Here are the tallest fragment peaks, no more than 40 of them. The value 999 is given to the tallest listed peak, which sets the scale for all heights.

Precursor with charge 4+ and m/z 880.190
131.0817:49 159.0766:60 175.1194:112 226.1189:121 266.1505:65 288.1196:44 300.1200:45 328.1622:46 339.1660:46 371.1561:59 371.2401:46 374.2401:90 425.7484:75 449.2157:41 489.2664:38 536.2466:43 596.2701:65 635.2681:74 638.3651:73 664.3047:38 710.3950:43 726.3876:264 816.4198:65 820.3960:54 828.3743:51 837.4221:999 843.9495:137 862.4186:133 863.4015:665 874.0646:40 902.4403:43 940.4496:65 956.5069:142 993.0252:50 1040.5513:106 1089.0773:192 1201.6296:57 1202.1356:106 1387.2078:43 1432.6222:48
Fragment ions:
m/z 726.3876: y20^3
m/z 1089.0773: y20^2
m/z 956.5069: y17^2
m/z 843.9495: y15^2
m/z 175.1194: y1
m/z 1040.5513: y19^2
m/z 1202.1356: y22^2+i
m/z 425.7484: y7^2
m/z 638.3651: y11^2
m/z 266.1505: PPA internal
m/z 596.2701: PSDAPQ internal
m/z 159.0766: b2
m/z 371.1561: PSDA internal
m/z 1201.6296: y22^2
m/z 131.0817: a2
m/z 371.2401: y3
m/z 300.1200: PSD internal
m/z 288.1196: b3
Leading candidate: SAEPSATTPSDAPQPPAPQPAQDKAPEPRPEPVR at M+1 (0.85)
Modifications: none
Chemical formula: C151H238N44O53
Calculated monoisotopic mass: 3515.7281 Da
Cleavages seen: 11 of 33
Source protein: Striated muscle preferentially expressed protein kinase (SPEG, Q15772)
Protein positions: 2191-2224

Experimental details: The analysed material came from Homo sapiens. Sample details: clinical group: histologically normal; time: fetal; material: heart; extract: basic reversed-phase peptide fractionation; method: basic reversed-phase fractionation, LTQ Orbitrap Elite; fraction: 05. Proteins were subjected to digestion with trypsin. For these spectra the fragmentation method was HCD.